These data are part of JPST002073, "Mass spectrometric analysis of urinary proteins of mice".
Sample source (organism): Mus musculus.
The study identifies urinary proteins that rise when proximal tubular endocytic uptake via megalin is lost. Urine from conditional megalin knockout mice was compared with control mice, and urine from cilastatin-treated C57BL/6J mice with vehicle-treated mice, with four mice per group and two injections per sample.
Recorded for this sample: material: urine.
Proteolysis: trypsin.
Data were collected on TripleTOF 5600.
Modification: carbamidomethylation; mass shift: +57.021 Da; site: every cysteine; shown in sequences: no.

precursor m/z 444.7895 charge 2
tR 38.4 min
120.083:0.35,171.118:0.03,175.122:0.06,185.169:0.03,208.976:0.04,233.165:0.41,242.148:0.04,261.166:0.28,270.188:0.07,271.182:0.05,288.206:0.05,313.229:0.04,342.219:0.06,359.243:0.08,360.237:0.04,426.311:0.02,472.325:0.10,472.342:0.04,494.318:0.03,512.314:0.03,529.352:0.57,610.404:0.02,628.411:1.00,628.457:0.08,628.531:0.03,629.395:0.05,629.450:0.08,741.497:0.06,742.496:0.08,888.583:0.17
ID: FLVGLALR, probability 0.99
Intensity explained: 78%
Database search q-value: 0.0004
From protein: Apolipoprotein F (Apof, Q91V80)
Protein positions: 75-82
Observed mass: 887.564 Da
Order not fixed by the main ion series: none
Marked peaks: y1+ = 175.12, y2+ = 288.21, y3+ = 359.24, y4+ = 472.33, y5+ = 529.35, y6+ = 628.41, y7+ = 741.50, b2+ = 261.17, b3+ = 360.24, y2-NH3+ = 271.18, b3-H2O+ = 342.22, b5-H2O+ = 512.31, a2+ = 233.17, imm(F) = 120.08